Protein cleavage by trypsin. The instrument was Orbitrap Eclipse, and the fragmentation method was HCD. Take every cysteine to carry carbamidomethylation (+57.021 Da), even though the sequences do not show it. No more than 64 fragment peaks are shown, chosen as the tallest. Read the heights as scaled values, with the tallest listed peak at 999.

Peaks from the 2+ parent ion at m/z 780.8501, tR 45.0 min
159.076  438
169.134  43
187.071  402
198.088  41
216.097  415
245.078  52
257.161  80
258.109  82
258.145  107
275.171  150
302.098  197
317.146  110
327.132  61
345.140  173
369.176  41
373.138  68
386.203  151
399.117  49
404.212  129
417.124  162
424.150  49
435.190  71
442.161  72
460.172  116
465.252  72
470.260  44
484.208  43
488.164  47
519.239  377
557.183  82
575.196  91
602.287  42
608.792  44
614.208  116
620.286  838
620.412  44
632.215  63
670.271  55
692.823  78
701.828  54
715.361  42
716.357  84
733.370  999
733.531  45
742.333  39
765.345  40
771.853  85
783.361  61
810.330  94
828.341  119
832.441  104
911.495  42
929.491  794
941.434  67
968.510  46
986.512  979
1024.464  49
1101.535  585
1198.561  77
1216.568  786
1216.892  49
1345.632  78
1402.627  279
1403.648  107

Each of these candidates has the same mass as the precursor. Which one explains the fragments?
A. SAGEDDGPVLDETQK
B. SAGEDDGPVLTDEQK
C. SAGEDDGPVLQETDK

Option B, SAGEDDGPVLTDEQK. The number of matched b and y ions is 21 for A, 23 for B and 20 for C.

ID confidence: firm, 99%
Matched peaks: 733.370 y6; 986.512 y9; 620.286 y5; 929.491 y8; 1216.568 y11; 1101.535 y10; 159.076 b2; 216.097 b3; 187.071 int. GE; 519.239 y4; 1402.627 y13; 302.098 int. GED; 345.140 b4; 417.124 int. GEDD; 386.203 y3-H2O; 275.171 y2; 404.212 y3; 828.341 b9; 460.172 b5; 614.208 b7-H2O; 317.146 a4; 258.145 y2-NH3; 832.441 y7; 810.330 b9-H2O; 575.196 b6; 771.853 precursor-H2O(2+); 716.357 y6-NH3; 557.183 b6-H2O; 258.109 int. EQ; 257.161 y2-H2O; 1345.632 y12; 692.823 y13-H2O(2+); 1198.561 y11-H2O; 465.252 y8(2+); 442.161 b5-H2O; 373.138 int. DEQ; 941.434 b10; 632.215 b7; 327.132 b4-H2O; 701.828 y13(2+); 245.078 int. ED; 1024.464 b11-H2O; 968.510 y9-H2O; 608.792 y11(2+); 911.495 y8-H2O; 602.287 y5-H2O; 715.361 y6-H2O; 369.176 int. DGPV; 198.088 b3-H2O